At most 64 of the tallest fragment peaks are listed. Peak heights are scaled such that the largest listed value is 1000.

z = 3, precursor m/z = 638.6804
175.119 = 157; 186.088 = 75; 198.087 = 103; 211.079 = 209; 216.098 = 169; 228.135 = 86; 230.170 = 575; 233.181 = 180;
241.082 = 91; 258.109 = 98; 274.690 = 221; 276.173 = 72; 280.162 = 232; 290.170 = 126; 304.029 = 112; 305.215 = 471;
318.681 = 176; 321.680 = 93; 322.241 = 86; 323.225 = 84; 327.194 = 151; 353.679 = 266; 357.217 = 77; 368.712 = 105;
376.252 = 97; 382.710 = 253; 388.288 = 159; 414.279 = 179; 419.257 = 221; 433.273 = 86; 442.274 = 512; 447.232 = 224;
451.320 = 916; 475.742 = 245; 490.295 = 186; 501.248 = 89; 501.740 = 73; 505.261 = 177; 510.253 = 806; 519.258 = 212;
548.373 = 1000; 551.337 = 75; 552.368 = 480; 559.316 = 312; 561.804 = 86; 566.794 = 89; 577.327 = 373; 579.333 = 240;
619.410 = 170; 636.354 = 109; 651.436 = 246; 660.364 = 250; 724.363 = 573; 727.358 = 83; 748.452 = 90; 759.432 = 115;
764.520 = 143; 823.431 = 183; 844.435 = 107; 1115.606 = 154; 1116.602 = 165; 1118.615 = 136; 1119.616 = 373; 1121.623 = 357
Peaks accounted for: 451.320 y(1) +K[+304.2071], 548.373 y(2) +P, 274.690 y(2)^2, 619.410 y(3) +A, 748.452 y(4) +E, 419.257 b(1) +[+304.2071]-N, 490.295 b(2) +A, 577.327 b(3) +S, 724.363 b(4) +M[+15.9949], 823.431 b(5) +V, 559.316 b(3)-18, 660.364 b(4)-64, 759.432 b(5)-64, 305.215 tag ion
Peptide call: [+304.2071]-NASM[+15.9949]VQSQEAPK[+304.2071] (prob. 99%)
Precursor error: +1.1 ppm | Intensity explained: 35% | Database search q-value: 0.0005 | Protein match: Ribosome-binding protein 1 (Rrbp1, F1M853) | Position in protein: 661-672 | Taxon: Rattus norvegicus | Neutral mass: 1913.019 Da

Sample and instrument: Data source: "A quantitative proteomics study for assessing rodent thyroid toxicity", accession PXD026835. Taxon: Rattus norvegicus. The enzyme used for digestion was trypsin. Spectra were recorded on Q Exactive HF using HCD fragmentation.